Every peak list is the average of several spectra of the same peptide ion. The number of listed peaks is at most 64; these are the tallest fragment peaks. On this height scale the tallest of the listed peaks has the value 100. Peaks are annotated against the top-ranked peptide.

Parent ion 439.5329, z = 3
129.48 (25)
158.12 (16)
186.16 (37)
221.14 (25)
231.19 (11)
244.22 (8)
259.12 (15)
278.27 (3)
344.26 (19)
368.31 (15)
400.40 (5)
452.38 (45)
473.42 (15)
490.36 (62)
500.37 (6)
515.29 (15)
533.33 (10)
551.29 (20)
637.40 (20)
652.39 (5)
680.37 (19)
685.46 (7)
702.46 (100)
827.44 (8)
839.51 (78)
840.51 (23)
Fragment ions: 158.12 (y(1)-NH3) | 259.12 (b(2)-H2O) | 452.38 (y(7)²⁺) | 473.42 (y(4)-NH3) | 490.36 (y(4)) | 533.33 (b(4)-H2O) | 551.29 (b(4)) | 637.40 (y(5)) | 652.39 (a(5)) | 680.37 (b(5)) | 827.44 (b(6))
Candidates:
* FEHHEM(ox)FPAR (high, 90%)
Calculated mass: 1315.5768 Da
Backbone bonds with an ion: 4 of 9
Residues the ladder does not order: F1-H3, F7-R10

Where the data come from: Derived from Zea mays. Peptides were fragmented with HCD. MS2 resolution: low (0.5 m/z tolerance).